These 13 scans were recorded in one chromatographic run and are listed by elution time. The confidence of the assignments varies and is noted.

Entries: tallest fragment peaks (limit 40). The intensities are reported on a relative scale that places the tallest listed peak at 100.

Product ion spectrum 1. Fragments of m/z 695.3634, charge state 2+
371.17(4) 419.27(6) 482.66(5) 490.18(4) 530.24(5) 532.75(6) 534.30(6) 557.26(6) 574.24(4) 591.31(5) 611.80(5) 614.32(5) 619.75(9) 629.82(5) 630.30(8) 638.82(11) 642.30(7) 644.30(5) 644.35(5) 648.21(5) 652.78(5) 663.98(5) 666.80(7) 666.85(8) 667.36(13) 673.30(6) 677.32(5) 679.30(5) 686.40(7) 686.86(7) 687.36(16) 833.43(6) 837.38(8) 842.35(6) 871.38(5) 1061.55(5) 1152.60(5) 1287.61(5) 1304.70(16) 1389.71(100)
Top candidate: LQSDIDKGDGTLK
Certainty: highly likely, 90%
Backbone bonds with an ion: 3 of 12; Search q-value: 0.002; Order not fixed by the main ion series: Q2-S3, D4-I5, D6-K13
Peaks accounted for:
mz,ion
833.43,y8
1061.55,y10
638.82,y12++
629.82,y12-H2O++
630.30,y12-NH3++
557.26,b11-NH3++
686.86,parent-NH3++
1389.71,parent

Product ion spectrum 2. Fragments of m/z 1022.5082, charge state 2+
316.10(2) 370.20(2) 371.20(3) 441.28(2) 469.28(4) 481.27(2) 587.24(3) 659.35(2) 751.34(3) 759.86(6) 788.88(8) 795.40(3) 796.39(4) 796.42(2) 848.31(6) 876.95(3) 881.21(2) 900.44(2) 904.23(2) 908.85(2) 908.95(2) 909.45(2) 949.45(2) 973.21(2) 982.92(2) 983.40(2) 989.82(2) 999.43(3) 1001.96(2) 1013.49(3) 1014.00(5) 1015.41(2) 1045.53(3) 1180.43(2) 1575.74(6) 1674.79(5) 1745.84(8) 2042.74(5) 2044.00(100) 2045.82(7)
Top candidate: VQAAVGPM[Oxidation]TESLGQGQGQAAK
Certainty: highly likely, 90%
Backbone bonds with an ion: 6 of 20; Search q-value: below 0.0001; Order not fixed by the main ion series: V1-Q2, P7-Q14, G15-K21
Peaks accounted for:
mz,ion
659.35,y7
759.86,y15++
1575.74,y16
1674.79,y17
1745.84,y18
908.95,y19++
370.20,b4
469.28,b5
900.44,y19-NH3++
441.28,a5
1013.49,parent-H2O++
1014.00,parent-NH3++
2044.00,parent
909.45,y19++ iso1

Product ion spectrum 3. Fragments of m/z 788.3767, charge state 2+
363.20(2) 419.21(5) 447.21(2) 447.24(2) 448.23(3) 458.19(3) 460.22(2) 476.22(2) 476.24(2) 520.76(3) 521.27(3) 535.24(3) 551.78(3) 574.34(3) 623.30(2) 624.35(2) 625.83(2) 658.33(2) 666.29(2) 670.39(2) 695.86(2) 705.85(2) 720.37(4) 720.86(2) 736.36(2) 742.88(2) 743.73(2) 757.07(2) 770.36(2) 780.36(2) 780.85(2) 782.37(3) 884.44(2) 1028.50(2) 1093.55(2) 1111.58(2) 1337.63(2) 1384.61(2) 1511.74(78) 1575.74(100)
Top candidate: FDRPFMVFVM[Oxidation]DR
Certainty: more likely than not, 80%
Also possible: FDRPFM[Oxidation]VFVMDR (less likely, 5%)
Too few site-determining ions to place the modification firmly.
Peaks accounted for under the best match:
mz,ion
782.37,y6
419.21,b3
447.21,b7++
520.76,b8++
666.29,y5-NH3
1093.55,y9-CH4SO
1337.63,b11-CH4SO
1384.61,b11-NH3
1575.74,parent

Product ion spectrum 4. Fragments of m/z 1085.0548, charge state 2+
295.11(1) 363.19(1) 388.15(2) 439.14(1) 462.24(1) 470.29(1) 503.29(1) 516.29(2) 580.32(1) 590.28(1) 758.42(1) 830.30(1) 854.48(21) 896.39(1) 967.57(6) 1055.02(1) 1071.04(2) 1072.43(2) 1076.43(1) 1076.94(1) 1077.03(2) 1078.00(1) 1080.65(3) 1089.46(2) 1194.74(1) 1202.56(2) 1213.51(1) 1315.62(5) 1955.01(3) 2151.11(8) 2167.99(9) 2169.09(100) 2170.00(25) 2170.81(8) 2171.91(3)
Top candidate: NTGDVNSC[Carbamidomethyl]QIIIPQIQVNR
Certainty: highly likely, 90%
Backbone bonds with an ion: 5 of 18; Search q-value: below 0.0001; Order not fixed by the main ion series: N1-D4, V5-I10, P13-I15, Q16-R19
Peaks accounted for:
mz,ion
516.29,y4
854.48,y7
967.57,y8
1080.65,y9
388.15,b4
1089.46,b10
1202.56,b11
1315.62,b12
830.30,b8-H2O
1072.43,b10-NH3
2169.09,parent

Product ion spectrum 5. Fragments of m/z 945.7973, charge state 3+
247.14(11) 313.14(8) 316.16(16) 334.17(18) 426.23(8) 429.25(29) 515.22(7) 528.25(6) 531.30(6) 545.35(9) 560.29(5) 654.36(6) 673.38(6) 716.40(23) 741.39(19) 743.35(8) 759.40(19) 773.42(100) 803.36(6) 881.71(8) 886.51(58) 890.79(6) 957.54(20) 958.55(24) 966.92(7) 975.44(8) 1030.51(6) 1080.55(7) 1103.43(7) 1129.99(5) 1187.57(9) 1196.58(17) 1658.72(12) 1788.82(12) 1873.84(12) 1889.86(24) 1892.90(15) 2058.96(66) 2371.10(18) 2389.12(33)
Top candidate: FVSIPQSWSDSEQNC[Carbamidomethyl]LALGGNLASVR
Certainty: highly likely, 90%
Backbone bonds with an ion: 9 of 25; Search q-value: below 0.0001; Order not fixed by the main ion series: F1-V2, P5-S7, W8-L16, G20-N21, L22-R26
Peaks accounted for:
mz,ion
545.35,y5
716.40,y7
773.42,y8
886.51,y9
957.54,y10
2389.12,y22
247.14,b2
334.17,b3
759.40,b7
1873.84,y18-NH3
2058.96,y19-H2O
2371.10,y22-H2O
316.16,b3-H2O
429.25,b4-H2O
654.36,b6-H2O
741.39,b7-H2O
426.23,int SIPQ
958.55,y10 iso1

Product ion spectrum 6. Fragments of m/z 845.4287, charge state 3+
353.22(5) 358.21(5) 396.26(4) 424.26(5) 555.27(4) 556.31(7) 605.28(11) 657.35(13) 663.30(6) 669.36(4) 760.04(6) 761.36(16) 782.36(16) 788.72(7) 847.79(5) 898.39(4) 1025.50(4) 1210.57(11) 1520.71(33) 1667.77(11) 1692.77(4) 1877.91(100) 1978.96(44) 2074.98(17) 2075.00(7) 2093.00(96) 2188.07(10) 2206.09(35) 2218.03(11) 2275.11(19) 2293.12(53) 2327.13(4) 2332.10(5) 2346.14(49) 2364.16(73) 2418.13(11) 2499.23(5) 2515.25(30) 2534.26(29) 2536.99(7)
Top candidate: AVASLNTPLFPVDPSKDPMEFMK
Certainty: almost certain, 99%
Backbone bonds with an ion: 10 of 22; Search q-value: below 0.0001; Order not fixed by the main ion series: A1-V2, P8-L9, P11-D13, P14-D17, P18-K23
Peaks accounted for:
mz,ion
782.36,y6
605.28,y10++
1520.71,y13
1667.77,y14
1877.91,y16
1978.96,y17
2093.00,y18
2206.09,y19
2293.12,y20
2364.16,y21
788.72,y21+++
556.31,b6
657.35,b7
2075.00,y18-H2O
2188.07,y19-H2O
2275.11,y20-H2O
2346.14,y21-H2O
424.26,b5-H2O
2534.26,parent
358.21,int PLF
669.36,int PLFPVD

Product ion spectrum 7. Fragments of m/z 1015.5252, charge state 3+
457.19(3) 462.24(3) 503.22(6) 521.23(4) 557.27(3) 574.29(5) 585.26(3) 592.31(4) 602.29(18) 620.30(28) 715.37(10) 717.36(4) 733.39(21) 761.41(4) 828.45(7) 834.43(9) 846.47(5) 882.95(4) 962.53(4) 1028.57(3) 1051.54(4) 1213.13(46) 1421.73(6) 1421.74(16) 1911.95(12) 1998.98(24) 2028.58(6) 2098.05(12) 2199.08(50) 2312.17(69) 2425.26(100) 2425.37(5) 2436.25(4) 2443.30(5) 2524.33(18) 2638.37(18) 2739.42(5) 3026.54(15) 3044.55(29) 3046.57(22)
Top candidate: ASFTNVIITVSFEDVPQAYKPGIAYEGK
Certainty: highly likely, 90%
Backbone bonds with an ion: 13 of 27; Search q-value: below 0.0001; Order not fixed by the main ion series: A1-F3, E13-V15, P16-Y19, P21-K28
Peaks accounted for:
mz,ion
834.43,y8
962.53,y9
1421.74,y13
882.95,y16++
1911.95,y17
1998.98,y18
2098.05,y19
2199.08,y20
2312.17,y21
2425.26,y22
1213.13,y22++
2524.33,y23
2638.37,y24
2739.42,y25
521.23,b5
620.30,b6
733.39,b7
846.47,b8
503.22,b5-H2O
602.29,b6-H2O
715.37,b7-H2O
828.45,b8-H2O
1028.57,b10-H2O
592.31,a6
3044.55,parent
462.24,int FTNV

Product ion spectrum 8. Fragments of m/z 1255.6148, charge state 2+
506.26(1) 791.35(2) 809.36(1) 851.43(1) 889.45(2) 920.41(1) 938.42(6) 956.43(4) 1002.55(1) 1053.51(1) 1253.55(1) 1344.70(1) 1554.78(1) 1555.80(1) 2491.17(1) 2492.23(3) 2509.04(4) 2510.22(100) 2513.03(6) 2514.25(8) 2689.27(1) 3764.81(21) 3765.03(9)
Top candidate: GSLFTDSTFPAEPASLGFNELGPR
Certainty: highly likely, 90%
Backbone bonds with an ion: 5 of 23; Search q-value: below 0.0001; Order not fixed by the main ion series: G1-T5, D6-T8, P10-E12, P13-L16, G17-R24
Peaks accounted for:
mz,ion
889.45,y8
1554.78,y15
851.43,y16++
506.26,b5
809.36,b8
956.43,b9
1253.55,b12
791.35,b8-H2O
938.42,b9-H2O
2510.22,parent
1555.80,y15 iso1

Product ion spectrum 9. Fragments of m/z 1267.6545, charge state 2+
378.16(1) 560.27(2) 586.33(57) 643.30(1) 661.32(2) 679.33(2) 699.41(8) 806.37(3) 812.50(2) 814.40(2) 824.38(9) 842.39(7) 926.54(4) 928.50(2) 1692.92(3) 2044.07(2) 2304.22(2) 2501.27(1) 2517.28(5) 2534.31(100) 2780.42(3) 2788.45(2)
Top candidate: TEFLSTYPVNVDEINLIPGSLGR
Certainty: highly likely, 90%
Backbone bonds with an ion: 9 of 22; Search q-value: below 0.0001; Order not fixed by the main ion series: T1-E2, S5-T6, P8-I14, P18-R23
Peaks accounted for:
mz,ion
586.33,y6
699.41,y7
812.50,y8
926.54,y9
1692.92,y16
928.50,y17++
2044.07,y19
2304.22,y21
378.16,b3
679.33,b6
842.39,b7
560.27,b5-H2O
661.32,b6-H2O
824.38,b7-H2O
814.40,a7
2534.31,parent

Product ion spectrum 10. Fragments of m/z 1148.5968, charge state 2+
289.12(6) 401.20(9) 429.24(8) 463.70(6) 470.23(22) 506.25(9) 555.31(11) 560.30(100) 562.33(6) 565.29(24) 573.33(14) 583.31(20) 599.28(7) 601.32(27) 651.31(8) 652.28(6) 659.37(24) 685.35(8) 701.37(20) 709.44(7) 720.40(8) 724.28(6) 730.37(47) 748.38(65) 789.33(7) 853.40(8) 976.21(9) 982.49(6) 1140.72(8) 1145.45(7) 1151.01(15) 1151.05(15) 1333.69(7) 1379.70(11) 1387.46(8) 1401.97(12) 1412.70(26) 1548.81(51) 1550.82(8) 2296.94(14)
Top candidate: ADTLSLFPATFVTAAMVPSATGK
Certainty: about even, 60%
Also possible: something unlisted (about even, 40%)
Peaks accounted for:
mz,ion
560.30,y6
659.37,y7
1548.81,y16
401.20,b4
601.32,b6
748.38,b7
470.23,b5-H2O
583.31,b6-H2O
730.37,b7-H2O

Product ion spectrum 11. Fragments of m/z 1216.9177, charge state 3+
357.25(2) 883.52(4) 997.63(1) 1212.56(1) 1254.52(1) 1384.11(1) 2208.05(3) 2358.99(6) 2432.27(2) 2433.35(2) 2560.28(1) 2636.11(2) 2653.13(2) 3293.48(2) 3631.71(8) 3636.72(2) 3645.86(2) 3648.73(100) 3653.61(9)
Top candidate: GLMTNTDNEVFAHYIFM[Oxidation]DNEFFLPTATGVPLK
Certainty: less likely, 30%
Also possible: GLM[Oxidation]TNTDNEVFAHYIFMDNEFFLPTATGVPLK (less likely, 30%); something unlisted (about even, 40%)
Too few site-determining ions to place the modification firmly.
Peaks accounted for under the best match:
mz,ion
357.25,y3
883.52,y9
2358.99,b20
2653.13,b22
2636.11,b22-NH3
3648.73,parent

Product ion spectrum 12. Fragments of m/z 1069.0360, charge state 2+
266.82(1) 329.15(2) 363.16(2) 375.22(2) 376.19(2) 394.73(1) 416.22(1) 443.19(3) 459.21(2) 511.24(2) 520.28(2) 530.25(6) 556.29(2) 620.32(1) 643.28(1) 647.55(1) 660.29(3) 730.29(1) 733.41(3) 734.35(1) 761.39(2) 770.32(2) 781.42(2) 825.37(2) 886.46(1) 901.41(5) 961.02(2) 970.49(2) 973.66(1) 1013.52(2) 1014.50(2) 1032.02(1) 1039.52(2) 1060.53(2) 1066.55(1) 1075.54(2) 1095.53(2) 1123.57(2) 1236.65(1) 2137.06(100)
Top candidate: DTELAEELLGWFLTEDKK
Certainty: highly likely, 90%
Backbone bonds with an ion: 8 of 17; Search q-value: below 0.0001; Order not fixed by the main ion series: D1-T2, E3-L4, E6-L8, W11-F12, T14-K18
Peaks accounted for:
mz,ion
620.32,y5
733.41,y6
1066.55,y8
1123.57,y9
1236.65,y10
961.02,y16++
459.21,b4
530.25,b5
901.41,b8
1014.50,b9
770.32,b7-H2O
1060.53,parent-NH3++
2137.06,parent

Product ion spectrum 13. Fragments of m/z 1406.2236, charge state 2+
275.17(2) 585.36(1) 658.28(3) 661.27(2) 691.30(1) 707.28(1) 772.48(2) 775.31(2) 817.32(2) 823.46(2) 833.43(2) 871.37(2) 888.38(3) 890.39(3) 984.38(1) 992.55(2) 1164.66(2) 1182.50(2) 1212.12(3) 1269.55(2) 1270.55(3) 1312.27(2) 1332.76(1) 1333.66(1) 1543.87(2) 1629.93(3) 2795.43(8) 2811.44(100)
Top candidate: ANTENMNIFFSPLGIATSLAMLSLGAK
Certainty: highly likely, 90%
Backbone bonds with an ion: 7 of 26; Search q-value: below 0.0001; Order not fixed by the main ion series: A1-M6, P12-L13, G14-L24, G25-K27
Peaks accounted for:
mz,ion
275.17,y3
1332.76,y14
1629.93,y17
661.27,b6
775.31,b7
888.38,b8
1182.50,b10
1269.55,b11
871.37,b8-NH3
2811.44,parent

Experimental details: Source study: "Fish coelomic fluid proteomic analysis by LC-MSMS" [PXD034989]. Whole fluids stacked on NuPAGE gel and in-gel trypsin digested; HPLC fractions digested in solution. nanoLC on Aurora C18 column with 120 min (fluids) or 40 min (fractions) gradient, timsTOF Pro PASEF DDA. Protease used: trypsin. Data acquired on timsTOF Pro.